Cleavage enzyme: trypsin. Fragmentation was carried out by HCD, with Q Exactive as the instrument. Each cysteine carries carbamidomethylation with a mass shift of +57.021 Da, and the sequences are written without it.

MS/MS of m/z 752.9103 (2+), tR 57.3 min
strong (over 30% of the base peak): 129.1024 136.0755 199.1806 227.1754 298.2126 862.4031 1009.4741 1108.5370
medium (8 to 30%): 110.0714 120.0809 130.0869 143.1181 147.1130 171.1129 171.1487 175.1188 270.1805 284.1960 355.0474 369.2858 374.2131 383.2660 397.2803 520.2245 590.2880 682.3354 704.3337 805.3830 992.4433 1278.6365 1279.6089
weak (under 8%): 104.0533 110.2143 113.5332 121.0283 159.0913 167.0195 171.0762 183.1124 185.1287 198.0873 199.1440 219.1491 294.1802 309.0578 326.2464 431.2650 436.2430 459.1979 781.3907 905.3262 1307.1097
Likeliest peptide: LIAVVFGTNSEQAR
Certainty: secure, 99%
Molecular formula: C66H109N19O21 | Calculated mass: 1503.8045 Da | Error: +1.0 ppm | Bonds covered: 10 of 13 | Precursor neutral mass: 1503.806 Da
Identified fragments:
120.0809,immonium F
143.1181,int AV-CO
171.1129,int AV
171.1487,int VV-CO
175.1188,y1
185.1287,int IA
199.1440,int VV
199.1806,a2
227.1754,b2
270.1805,int AVV
284.1960,int IAV
298.2126,b3
369.2858,a4
374.2131,y3
383.2660,int IAVV
397.2803,b4
590.2880,y5
704.3337,y6
805.3830,y7
862.4031,y8
992.4433,y9-NH3
1009.4741,y9
1108.5370,y10
1278.6365,y12